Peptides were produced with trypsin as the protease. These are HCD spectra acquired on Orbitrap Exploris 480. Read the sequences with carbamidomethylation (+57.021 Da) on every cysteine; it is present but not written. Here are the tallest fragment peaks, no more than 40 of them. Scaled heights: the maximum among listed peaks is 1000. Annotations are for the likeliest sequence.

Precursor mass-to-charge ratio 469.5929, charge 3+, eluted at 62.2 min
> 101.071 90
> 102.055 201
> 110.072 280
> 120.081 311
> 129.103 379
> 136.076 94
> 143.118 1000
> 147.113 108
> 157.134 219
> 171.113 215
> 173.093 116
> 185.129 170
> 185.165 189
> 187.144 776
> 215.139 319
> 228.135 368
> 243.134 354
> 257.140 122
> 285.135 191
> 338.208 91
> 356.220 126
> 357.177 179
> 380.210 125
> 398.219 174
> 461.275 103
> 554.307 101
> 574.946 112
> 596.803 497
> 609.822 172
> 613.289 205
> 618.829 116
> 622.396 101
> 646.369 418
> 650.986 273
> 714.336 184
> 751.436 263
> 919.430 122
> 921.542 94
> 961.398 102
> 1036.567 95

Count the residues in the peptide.
The peptide has 13 residues.

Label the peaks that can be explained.
147.113: y(1) +K, 622.396: y(5), 751.436: y(6) +E, 921.542: y(8) +GI, 461.275: y(8)^2, 1036.567: y(9) +D, 554.307: y(10)^2 +A, 618.829: y(11)^2 +E, 171.113: b(2) +GI, 129.103: y(1)-H2O, 609.822: y(11)-H2O^2, 143.118: a(2), 357.177: int(ADGI), 102.055: imm. E, 136.076: imm. Y

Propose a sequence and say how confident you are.
GIEADGIEALYKK (99%)